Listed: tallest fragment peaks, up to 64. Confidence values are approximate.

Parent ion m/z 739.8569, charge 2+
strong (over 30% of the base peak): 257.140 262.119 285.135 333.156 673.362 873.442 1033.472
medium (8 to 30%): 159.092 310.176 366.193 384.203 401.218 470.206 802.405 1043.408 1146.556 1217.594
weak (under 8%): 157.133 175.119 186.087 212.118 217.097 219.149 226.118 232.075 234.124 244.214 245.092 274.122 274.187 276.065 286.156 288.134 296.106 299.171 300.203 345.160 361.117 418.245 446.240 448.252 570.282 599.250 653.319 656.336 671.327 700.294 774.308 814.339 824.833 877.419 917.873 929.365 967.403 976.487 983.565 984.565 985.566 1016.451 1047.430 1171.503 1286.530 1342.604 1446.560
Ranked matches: {"FNAIC[+57.0215]AEPQTTAR": 0.99}
Modified residues: carbamidomethylation on C5; Share of listed intensity explained: 61%; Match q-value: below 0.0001; Source protein: Lysine--tRNA ligase (EHI_047810, C4M7X2); Location: 416-428; Species: Entamoeba histolytica; Neutral mass: 1477.699 Da; Residues whose order the peaks leave open: F1-N2, P8-Q9, T10-A12
Identified fragments: 175.119 -> y1; 186.087 -> int NA; 226.118 -> int PQ; 232.075 -> int C[+57.0215]A; 234.124 -> a2; 245.092 -> b2-NH3; 262.119 -> b2; 274.122 -> int IC[+57.0215]; 299.171 -> int NAI; 333.156 -> b3; 345.160 -> int AIC[+57.0215]; 361.117 -> int C[+57.0215]AE; 418.245 -> a4; 446.240 -> b4; 448.252 -> y4; 656.336 -> y6-NH3; 673.362 -> y6; 802.405 -> y7; 873.442 -> y8; 1016.451 -> y9-NH3; 1033.472 -> y9; 1146.556 -> y10; 1217.594 -> y11
Likely also present: HFVWTTC[+57.0215]DKNDNTEC[+57.0215]YK, 3+, precursor 739.98. Ions: 285.135 -> b2; 310.176 -> y2; 384.203 -> b3; 470.206 -> y3; 570.282 -> b4; 599.250 -> y4; 671.327 -> b5; 700.294 -> y5; 814.339 -> y6; 929.365 -> y7; 1043.408 -> y8; 1047.430 -> b8; 1171.503 -> y9; 1286.530 -> y10; 1446.560 -> y11

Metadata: The sample analysed here came from Entamoeba histolytica HM-1:IMSS. Sample details: strain: HM-1:IMSS; material: trophozoites; genotype: HA-EhRacM overexpression; treatment: DSP crosslinking; medium: BIS medium; extract: anti-HA co-immunoprecipitation eluate. Protease: trypsin. Data were collected on Orbitrap Fusion Lumos.